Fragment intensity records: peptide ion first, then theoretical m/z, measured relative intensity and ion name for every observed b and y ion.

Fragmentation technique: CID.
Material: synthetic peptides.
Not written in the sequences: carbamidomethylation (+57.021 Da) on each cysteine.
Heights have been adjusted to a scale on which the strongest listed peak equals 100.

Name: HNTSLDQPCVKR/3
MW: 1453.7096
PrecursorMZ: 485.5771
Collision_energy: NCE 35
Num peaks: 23
175.119 5 y1
252.109 10 b2
281.660 2 y4²⁺
303.214 4 y2
330.187 44 y5²⁺
334.654 5 b6²⁺
353.157 2 b3
394.216 17 y6²⁺
398.683 1 b7²⁺
402.282 6 y3
440.189 10 b4
447.209 5 b8²⁺
451.729 5 y7²⁺
508.271 2 y8²⁺
551.787 7 y9²⁺
553.273 14 b5
562.313 7 y4
602.311 22 y10²⁺
659.366 100 y5
668.300 63 b6
787.424 5 y6
796.358 14 b7
902.451 1 y7

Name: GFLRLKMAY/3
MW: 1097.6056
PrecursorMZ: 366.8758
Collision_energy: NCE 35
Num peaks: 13
182.081 11 y1
205.097 17 b2
237.645 3 b4²⁺
253.118 3 y2
294.187 1 b5²⁺
358.234 10 b6²⁺
391.223 6 y6²⁺
423.755 2 b7²⁺
447.765 100 y7²⁺
459.273 34 b8²⁺
512.254 1 y4
521.299 2 y8²⁺
625.338 1 y5

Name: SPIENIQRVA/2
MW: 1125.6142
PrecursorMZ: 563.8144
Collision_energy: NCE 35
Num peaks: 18
185.092 3 b2
189.123 2 y2
298.176 5 b3
345.224 19 y3
427.219 13 b4
469.756 89 b8²⁺
471.772 5 y8²⁺
473.283 25 y4
519.291 100 b9²⁺
520.298 10 y9²⁺
541.262 13 b5
586.367 9 y5
654.346 10 b6
700.410 24 y6
782.404 9 b7
829.453 23 y7
938.505 9 b8
942.537 8 y8

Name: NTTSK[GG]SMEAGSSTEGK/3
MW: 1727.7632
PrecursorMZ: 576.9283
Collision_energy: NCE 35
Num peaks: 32
204.134 3 y2
216.098 13 b2
261.132 1 y5²⁺
317.146 1 b3
333.177 2 y3
368.677 4 y8²⁺
404.178 1 b4
432.698 3 b7²⁺
434.225 8 y4
497.219 16 b8²⁺
498.719 5 y10²⁺
521.257 15 y5
532.737 34 b9²⁺
542.235 7 y11²⁺
561.248 18 b10²⁺
604.764 4 b11²⁺
608.289 19 y6
646.315 4 b5
648.280 6 b12²⁺
663.304 7 y12²⁺
665.310 67 y7
698.804 3 b13²⁺
706.820 31 y13²⁺
733.348 3 b6
736.347 32 y8
757.344 100 y14²⁺
763.325 6 b14²⁺
791.836 4 b15²⁺
807.867 5 y15²⁺
864.388 4 b7
865.390 12 y9
993.431 3 b8

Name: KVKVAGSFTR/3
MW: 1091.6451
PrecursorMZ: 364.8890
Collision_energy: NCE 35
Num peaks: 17
175.119 6 y1
212.121 12 y3²⁺
228.171 12 b2
255.637 18 y4²⁺
263.689 6 b5²⁺
276.167 27 y2
284.148 6 y5²⁺
356.266 6 b3
423.235 36 y3
433.248 30 y8²⁺
455.334 3 b4
482.782 100 y9²⁺
510.267 18 y4
526.371 3 b5
567.289 39 y5
638.326 12 y6
737.394 12 y7

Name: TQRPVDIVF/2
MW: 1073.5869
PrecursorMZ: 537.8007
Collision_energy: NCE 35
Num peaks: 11
166.086 5 y1
265.155 6 y2
386.215 3 b3
405.727 19 b7²⁺
455.261 100 b8²⁺
582.336 1 b5
689.387 2 y6
697.363 3 b6
810.447 20 b7
845.488 1 y7
909.515 18 b8

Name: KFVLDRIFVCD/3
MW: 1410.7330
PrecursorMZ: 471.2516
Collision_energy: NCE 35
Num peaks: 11
134.045 1 y1
276.171 3 b2
294.075 18 y2
380.229 1 b6²⁺
393.144 6 y3
436.771 4 b7²⁺
510.305 15 b8²⁺
540.212 1 y4
559.840 100 b9²⁺
568.792 8 y9²⁺
639.855 56 b10²⁺

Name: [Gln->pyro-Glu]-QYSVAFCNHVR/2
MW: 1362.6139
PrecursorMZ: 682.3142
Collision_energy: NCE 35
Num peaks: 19
274.187 9 y2
275.103 4 b2
343.164 1 y5²⁺
362.135 12 b3
411.246 12 y3
416.698 14 y6²⁺
452.216 32 y7²⁺
461.203 44 b4
501.751 16 y8²⁺
525.289 27 y4
532.240 52 b5
545.724 16 b9²⁺
685.320 3 y5
832.388 100 y6
903.425 93 y7
1002.494 2 y8
1089.526 2 y9
1090.441 11 b9
1189.510 14 b10

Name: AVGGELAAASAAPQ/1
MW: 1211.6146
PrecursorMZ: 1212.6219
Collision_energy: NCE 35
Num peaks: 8
598.320 2 b7
669.357 4 b8
740.394 9 b9
799.431 6 y9
827.426 8 b10
898.463 21 b11
969.500 100 b12
1066.553 2 b13